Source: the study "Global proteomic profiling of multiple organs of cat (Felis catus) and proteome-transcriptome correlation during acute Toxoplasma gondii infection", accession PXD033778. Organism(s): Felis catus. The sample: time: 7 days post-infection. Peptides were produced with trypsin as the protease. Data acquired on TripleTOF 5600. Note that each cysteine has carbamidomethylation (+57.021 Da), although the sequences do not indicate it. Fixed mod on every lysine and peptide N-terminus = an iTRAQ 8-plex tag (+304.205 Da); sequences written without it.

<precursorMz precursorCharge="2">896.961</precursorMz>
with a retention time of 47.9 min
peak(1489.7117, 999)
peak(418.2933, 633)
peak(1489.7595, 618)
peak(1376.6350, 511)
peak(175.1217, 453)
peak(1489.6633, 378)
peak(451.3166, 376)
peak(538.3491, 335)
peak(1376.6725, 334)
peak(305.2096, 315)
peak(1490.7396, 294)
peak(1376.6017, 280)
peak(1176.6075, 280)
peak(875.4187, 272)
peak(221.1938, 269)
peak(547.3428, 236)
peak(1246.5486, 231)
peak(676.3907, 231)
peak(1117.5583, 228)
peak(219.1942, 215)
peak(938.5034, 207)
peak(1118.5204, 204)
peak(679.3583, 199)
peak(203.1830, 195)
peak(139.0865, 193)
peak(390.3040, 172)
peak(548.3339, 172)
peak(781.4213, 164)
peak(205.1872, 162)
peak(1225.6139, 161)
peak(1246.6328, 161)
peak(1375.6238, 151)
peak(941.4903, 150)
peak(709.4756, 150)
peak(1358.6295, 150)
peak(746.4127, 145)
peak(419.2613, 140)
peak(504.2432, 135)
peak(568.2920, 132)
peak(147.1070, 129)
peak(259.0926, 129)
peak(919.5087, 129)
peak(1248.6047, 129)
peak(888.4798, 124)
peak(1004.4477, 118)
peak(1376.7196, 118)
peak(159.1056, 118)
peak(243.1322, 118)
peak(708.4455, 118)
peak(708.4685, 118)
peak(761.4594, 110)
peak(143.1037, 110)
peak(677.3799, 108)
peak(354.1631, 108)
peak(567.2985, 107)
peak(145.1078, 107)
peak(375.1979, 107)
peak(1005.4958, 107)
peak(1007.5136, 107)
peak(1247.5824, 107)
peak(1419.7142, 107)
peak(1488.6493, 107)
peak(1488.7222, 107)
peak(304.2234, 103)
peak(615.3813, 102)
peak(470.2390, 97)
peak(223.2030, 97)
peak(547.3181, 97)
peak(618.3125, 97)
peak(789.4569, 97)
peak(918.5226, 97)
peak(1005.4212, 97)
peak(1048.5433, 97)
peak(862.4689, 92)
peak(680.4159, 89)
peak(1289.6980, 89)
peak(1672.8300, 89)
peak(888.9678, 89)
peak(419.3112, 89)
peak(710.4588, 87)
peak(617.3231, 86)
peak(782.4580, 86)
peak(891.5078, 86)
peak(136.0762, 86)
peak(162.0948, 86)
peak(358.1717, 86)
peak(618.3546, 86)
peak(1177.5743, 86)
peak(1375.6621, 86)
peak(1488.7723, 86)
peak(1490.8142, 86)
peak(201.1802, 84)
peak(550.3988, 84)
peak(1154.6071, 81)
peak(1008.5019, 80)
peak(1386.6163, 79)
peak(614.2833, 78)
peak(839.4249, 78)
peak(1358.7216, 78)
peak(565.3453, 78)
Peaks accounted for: 175.1217 = y1 +R | 375.1979 = y3 +AE | 504.2432 = y4 +E | 617.3231 = y5 +L | 875.4187 = y7 +EE | 1004.4477 = y8 +E | 1117.5583 = y9 +L | 1375.6238 = y11 +EE | 418.2933 = b1 +I | 547.3428 = b2 +E | 676.3907 = b3 +E | 789.4569 = b4 +L | 918.5226 = b5 +E | 1176.6075 = b7 +EE | 1289.6980 = b8 +L | 1489.7595 = b10 +EA | 358.1717 = y3-NH3 | 1358.6295 = y11-NH3 | 390.3040 = a1
Putative peptide: IEELEEELEAER [about even, 50%] / IEELEEEIEAER [about even, 45%]
Neutral mass: 1791.907 Da